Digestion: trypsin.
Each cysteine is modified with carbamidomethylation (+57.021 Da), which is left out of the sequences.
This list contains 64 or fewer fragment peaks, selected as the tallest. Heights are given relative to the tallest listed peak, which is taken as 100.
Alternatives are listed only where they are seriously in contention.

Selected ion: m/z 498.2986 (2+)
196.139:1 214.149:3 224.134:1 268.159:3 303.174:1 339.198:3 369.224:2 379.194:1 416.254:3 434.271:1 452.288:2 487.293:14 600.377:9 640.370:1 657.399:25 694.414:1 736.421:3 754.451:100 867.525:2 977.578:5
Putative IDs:
1) QLPGLAIQR, probability 99%
Precursor error: -9.8 ppm
Share of listed intensity explained: 91%
Backbone bonds with an ion: 7 of 8
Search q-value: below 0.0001
Neutral mass: 994.583 Da
Order not shown by the fragments: Q8-R9
Marked peaks:
* 214.149 = a2
* 224.134 = b2-H2O
* 303.174 = y2
* 339.198 = b3
* 379.194 = b4-NH3
* 416.254 = y3
* 434.271 = y8^2+
* 487.293 = y4
* 600.377 = y5
* 640.370 = y6-NH3
* 657.399 = y6
* 754.451 = y7
* 867.525 = y8